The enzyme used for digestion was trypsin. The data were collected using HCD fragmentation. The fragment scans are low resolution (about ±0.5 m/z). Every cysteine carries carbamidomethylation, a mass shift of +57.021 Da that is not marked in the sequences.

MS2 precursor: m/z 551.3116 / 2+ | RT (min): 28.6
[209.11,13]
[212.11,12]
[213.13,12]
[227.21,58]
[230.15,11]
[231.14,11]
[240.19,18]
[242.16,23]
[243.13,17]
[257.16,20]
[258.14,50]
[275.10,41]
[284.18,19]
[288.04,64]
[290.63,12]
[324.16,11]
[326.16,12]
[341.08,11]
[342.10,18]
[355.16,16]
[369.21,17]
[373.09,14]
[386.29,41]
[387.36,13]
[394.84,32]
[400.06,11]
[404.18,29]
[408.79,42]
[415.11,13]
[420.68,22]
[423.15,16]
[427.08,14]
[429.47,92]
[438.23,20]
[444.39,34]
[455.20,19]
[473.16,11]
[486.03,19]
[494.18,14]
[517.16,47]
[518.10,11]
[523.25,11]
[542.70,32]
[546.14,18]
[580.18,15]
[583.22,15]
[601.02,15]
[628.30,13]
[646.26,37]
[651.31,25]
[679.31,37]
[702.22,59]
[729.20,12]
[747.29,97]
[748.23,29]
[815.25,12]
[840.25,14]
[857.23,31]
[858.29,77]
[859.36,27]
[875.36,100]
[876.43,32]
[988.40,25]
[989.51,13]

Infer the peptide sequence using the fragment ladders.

A neutral mass of 1100.609 Da follows from the precursor at m/z 551.3116 with charge 2+.

y-ion series, C-terminus onward, starting at 19.018 (water plus a proton):
y2 275.10: +256.08 = possibly K/Q + K/Q
y3 404.18: +129.08 = E
y4 517.16: +112.98 = L/I
y5 646.26: +129.10 = E
y6 747.29: +101.03 = T
y7 875.36: +128.07 = K/Q
y8 988.40: +113.04 = L/I
From the final y ion to the whole peptide (MH+): 113.22 = L/I

b series | from N-terminus | start H+ (1.007):
b2 227.21: +226.20 = a gap (could be E + P, or L/I + L/I, in either order)
b3 355.16: +127.95 = K/Q

Together the steps give LL(K/Q)TELE[256.08 Da], with each open stretch written as its mass. L is written for L/I.

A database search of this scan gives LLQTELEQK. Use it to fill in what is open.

256.08 Da is QK, whose residues add up to 256.154.
Its calculated mass is 1100.608 Da, and the precursor gives 1100.609.

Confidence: 0.99
Identified fragments:
209.11	b2-H2O
227.21	b2
257.16	y2-H2O
275.10	y2
355.16	b3
404.18	y3
438.23	b4-H2O or y7++
517.16	y4
518.10	y4 M+1
542.70	precursor-H2O++
628.30	y5-H2O
646.26	y5
747.29	y6
748.23	y6 M+1
875.36	y7
876.43	y7 M+1
988.40	y8
989.51	y8 M+1